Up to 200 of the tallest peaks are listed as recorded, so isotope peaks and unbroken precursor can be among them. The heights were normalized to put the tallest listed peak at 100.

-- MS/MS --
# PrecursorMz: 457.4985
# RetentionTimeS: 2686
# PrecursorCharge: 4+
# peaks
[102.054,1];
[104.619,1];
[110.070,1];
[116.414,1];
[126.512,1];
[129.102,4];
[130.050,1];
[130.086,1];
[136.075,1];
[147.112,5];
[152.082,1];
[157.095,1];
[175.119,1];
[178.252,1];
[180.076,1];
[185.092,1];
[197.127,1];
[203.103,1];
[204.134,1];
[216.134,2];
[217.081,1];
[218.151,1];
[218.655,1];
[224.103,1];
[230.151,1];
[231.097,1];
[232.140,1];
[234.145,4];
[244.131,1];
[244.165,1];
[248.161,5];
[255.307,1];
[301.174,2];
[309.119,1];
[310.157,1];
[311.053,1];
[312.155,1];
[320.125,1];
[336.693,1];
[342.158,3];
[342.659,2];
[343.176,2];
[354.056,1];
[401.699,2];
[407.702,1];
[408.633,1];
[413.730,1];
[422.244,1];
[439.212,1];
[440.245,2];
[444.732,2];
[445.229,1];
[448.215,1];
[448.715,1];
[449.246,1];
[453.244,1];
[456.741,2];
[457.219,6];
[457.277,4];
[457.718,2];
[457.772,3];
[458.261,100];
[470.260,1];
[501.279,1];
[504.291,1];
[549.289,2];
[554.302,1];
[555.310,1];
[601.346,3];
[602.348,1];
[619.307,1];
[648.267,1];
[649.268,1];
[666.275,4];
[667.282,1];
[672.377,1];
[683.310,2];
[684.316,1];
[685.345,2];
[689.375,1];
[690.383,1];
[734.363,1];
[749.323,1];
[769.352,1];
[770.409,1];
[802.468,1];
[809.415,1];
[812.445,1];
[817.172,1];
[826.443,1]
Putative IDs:
  KRPVDTEISEAPSNKR | highly likely, 90%
Modifications: none
Mass error: +0.1 ppm
Cleavages seen: 6 of 15
Precursor neutral mass: 1825.965 Da
Stretches of unproven order: K1-E7, S9-E10, S13-K15
Peaks accounted for:
y1	175.119
y4	504.291
y5	601.346
y5 2+	301.174
y6	672.377
y6 2+	336.693
y8 2+	444.732
y9 2+	501.279
b7	826.443
b7 2+	413.730
b8 2+	470.260
y4-NH3 2+	244.131
b7-NH3	809.415
p-NH3 4+	453.244
imm E	102.054
y5 iso1	602.348

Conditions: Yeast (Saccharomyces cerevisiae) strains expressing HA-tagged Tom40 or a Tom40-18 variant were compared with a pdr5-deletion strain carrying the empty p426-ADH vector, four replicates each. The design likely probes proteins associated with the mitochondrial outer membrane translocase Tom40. Sample conditions: organism: Saccharomyces cerevisiae. The proteins had been digested by trypsin. Acquired with HCD fragmentation.